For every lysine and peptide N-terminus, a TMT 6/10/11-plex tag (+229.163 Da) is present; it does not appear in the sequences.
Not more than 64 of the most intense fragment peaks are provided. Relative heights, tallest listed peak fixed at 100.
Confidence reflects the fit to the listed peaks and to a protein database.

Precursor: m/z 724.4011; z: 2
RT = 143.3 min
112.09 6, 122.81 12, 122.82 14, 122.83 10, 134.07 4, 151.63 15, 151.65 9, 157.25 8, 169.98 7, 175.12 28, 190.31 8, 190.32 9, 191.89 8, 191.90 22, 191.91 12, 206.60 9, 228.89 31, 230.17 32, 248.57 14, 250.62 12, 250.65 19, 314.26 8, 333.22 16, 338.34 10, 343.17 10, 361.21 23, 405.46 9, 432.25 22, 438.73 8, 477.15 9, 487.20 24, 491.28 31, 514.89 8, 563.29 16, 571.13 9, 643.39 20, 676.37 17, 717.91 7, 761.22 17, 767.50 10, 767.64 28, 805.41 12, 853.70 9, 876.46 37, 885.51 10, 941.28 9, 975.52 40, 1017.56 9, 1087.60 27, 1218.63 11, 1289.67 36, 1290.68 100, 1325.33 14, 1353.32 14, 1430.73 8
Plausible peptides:
1) MAMLEAVINAR | 0.99
Intensity explained: 34%
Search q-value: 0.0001
Measured neutral mass: 1446.788 Da
Order taken from the database: I8-A10
Peak annotations:
112.09 6 [Imm-R-NH3], 122.81 12 [none], 122.82 14 [none], 122.83 10 [none], 134.07 4 [none], 151.63 15 [none], 151.65 9 [none], 157.25 8 [none], 169.98 7 [none], 175.12 28 [y(1)], 190.31 8 [none], 190.32 9 [none], 191.89 8 [none], 191.90 22 [none], 191.91 12 [none], 206.60 9 [none], 228.89 31 [none], 230.17 32 [intact tag], 248.57 14 [none], 250.62 12 [none], 250.65 19 [none], 314.26 8 [none], 333.22 16 [a(1)], 338.34 10 [none], 343.17 10 [y(3)-NH3], 361.21 23 [b(1)], 405.46 9 [none], 432.25 22 [b(2)], 438.73 8 [none], 477.15 9 [none], 487.20 24 [none], 491.28 31 [none], 514.89 8 [none], 563.29 16 [b(3)], 571.13 9 [none], 643.39 20 [y(6)], 676.37 17 [b(4)], 717.91 7 [none], 761.22 17 [none], 767.50 10 [none], 767.64 28 [none], 805.41 12 [b(5)], 853.70 9 [none], 876.46 37 [b(6)], 885.51 10 [y(8)], 941.28 9 [none], 975.52 40 [b(7)], 1017.56 9 [none], 1087.60 27 [y(10)], 1218.63 11 [none], 1289.67 36 [none], 1290.68 100 [none], 1325.33 14 [none], 1353.32 14 [none], 1430.73 8 [none]

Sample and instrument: The sample analysed here came from Lacticaseibacillus rhamnosus. Recorded for this sample: strain: BS-Pro-8 (KCTC 15876BP); material: bacterial vesicles (extracellular vesicles and cell-derived vesicles, pooled); method: TMT 6-plex, nano-LC C18, Orbitrap Exploris 480; tmt channels: extracellular vesicles and cell-derived vesicles. Digestion was done with trypsin. Acquired with HCD fragmentation.